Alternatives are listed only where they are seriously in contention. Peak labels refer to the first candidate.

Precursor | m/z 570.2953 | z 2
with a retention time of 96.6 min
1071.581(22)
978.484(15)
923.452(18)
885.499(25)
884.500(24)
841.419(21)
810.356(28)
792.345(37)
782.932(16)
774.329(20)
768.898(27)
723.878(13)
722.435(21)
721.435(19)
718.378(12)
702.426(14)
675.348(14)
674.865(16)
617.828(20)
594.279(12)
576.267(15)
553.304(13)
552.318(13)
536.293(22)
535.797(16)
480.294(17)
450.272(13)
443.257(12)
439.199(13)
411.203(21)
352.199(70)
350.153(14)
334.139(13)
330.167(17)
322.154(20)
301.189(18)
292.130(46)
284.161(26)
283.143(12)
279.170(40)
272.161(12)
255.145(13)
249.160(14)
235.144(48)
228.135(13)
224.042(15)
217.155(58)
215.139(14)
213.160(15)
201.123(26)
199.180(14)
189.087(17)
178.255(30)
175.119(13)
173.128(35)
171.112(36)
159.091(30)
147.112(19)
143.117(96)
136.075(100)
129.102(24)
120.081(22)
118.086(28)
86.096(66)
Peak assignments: 118.086 = y1, 217.155 = y2, 675.348 = y6, 594.279 = b5, 810.356 = b7, 923.452 = b8, 334.139 = b3-H2O, 576.267 = b5-H2O, 792.345 = b7-H2O, 330.167 = int SIE, 86.096 = immonium L/I, 136.075 = immonium Y
Possible peptides: {"YTSIESEIVV": "99%"}
Error: +0.2 ppm
Precursor neutral mass: 1138.576 Da
Order taken from the database: Y1-I4, S6-E7

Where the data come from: Yeast (Saccharomyces cerevisiae) strains expressing HA-tagged Tom40 or a Tom40-18 variant were compared with a pdr5-deletion strain carrying the empty p426-ADH vector, four replicates each. The design likely probes proteins associated with the mitochondrial outer membrane translocase Tom40. The sample: organism: Saccharomyces cerevisiae. Digestion: trypsin. The method of fragmentation was HCD.